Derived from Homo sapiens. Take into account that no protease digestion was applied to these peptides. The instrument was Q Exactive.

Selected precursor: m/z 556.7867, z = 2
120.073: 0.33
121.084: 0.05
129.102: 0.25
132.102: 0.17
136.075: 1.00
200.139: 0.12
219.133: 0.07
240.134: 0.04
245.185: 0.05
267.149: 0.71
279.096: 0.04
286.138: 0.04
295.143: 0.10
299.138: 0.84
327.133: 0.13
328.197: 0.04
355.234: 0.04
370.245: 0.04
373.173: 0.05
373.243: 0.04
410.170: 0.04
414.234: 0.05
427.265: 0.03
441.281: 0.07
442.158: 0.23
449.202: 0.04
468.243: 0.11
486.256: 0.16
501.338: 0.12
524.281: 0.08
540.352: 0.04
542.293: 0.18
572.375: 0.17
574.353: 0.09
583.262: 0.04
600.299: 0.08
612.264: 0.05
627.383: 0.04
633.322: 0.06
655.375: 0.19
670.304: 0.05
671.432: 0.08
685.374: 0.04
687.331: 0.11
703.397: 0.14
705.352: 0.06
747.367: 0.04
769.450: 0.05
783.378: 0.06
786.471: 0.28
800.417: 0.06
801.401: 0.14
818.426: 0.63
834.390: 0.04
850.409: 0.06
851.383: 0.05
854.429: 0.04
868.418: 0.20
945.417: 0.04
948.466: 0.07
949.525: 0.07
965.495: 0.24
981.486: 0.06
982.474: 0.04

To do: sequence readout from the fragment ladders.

At charge 2+, a precursor m/z of 556.7867 gives a neutral mass of 1111.559 Da.

The y ladder begins at 19.018 (water plus a proton) and is read from the C-terminus:
y1 132.102: +113.084 = L/I
y2 219.133: +87.031 = S
y ion 574.353: +355.220 = a gap (residues unknown)
y ion 703.397: +129.044 = E
y ion 818.426: +115.029 = D
y ion 965.495: +147.069 = F
End of the y ladder to MH+: 147.07 = F

b ladder as read from the N-terminus, with a proton (1.007) as the base:
b2 295.143: +294.136 = maybe F + F
b3 410.170: +115.027 = D

What the steps support is FFDE{355.220}SL; they leave the rest open. L = Leu or Ile.

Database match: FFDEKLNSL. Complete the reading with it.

355.220 = KLN (calculated 355.222)
The whole peptide comes to 1111.555 Da, against 1111.559 measured.

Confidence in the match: 99%
Ions assigned: 132.102: y1 | 219.133: y2 | 267.149: a2 | 295.143: b2 | 373.173: int(DEK) | 410.170: b3 | 486.256: int(DEKL) | 574.353: y5 | 703.397: y6 | 800.417: y7-H2O | 801.401: y7-NH3 | 818.426: y7 | 948.466: y8-NH3 | 965.495: y8
Probable co-eluting peptide: YYDVAKQLL (2+), giving 245.185: y2 | 327.133: b2 | 373.243: y3 | 442.158: b3 | 501.338: y4 | 572.375: y5 | 612.264: b5 | 786.471: y7 | 868.418: b7